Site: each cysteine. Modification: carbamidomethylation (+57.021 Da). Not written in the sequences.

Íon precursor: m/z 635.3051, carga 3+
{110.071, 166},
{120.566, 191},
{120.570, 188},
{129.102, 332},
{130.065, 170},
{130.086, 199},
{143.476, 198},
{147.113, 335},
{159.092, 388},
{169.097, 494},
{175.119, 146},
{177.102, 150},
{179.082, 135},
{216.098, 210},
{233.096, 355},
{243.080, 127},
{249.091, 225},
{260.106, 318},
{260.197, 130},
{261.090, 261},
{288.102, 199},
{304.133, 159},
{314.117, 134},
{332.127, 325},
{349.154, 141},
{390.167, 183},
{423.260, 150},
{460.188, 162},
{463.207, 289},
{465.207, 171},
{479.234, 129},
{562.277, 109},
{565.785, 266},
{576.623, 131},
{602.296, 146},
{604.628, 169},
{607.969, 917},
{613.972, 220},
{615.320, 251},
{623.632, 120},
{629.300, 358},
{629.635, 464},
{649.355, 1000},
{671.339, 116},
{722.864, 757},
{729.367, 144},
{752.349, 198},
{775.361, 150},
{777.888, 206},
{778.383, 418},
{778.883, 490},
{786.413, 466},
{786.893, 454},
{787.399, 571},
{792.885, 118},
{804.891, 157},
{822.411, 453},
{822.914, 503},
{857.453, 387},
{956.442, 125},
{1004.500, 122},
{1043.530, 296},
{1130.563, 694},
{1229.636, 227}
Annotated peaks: 147.113 (y1), 260.197 (y2), 423.260 (y3), 649.355 (y5), 786.413 (y6), 857.453 (y7), 1043.530 (y8), 1130.563 (y9), 565.785 (y9(2+)), 1229.636 (y10), 615.320 (y10(2+)), 722.864 (y12(2+)), 786.893 (y13(2+)), 822.411 (y14(2+)), 261.090 (b2), 332.127 (b3), 460.188 (b4), 129.102 (y1-H2O), 130.086 (y1-NH3), 777.888 (y13-H2O(2+)), 778.383 (y13-NH3(2+)), 243.080 (b2-H2O), 314.117 (b3-H2O), 233.096 (a2), 304.133 (a3), 629.300 (p-H2O(3+)), 629.635 (p-NH3(3+)), 216.098 (int. QS), 390.167 (int. PEY), 110.071 (Imm-H), 159.092 (Imm-W), 778.883 (y13-NH3(2+) isotope), 787.399 (y13(2+) isotope), 822.914 (y14(2+) isotope)
Sequences that fit:
1) MT[Formyl]AQSQVSWAHPEYIK (confidence 0.45)
2) [Formyl]-MTAQSQVSWAHPEYIK (confidence 0.40)
3) other (confidence 0.15)
Positional isomers that this scan does not fully resolve.
From protein: Zinc finger protein sdc-3 (sdc-3, P34706)
Organism: Caenorhabditis elegans

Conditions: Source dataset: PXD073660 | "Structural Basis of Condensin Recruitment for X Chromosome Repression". Sample species: Caenorhabditis elegans. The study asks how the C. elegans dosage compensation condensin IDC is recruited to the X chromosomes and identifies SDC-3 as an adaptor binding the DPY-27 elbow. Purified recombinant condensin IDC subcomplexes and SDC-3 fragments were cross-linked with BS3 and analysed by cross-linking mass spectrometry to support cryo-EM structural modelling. Sample details: treatment: BS3 cross-linking; dose: 0.5 mM BS3; extract: in-gel trypsin digest of cross-linked bands. The enzyme used for digestion was trypsin. Data were collected on Orbitrap Ascend.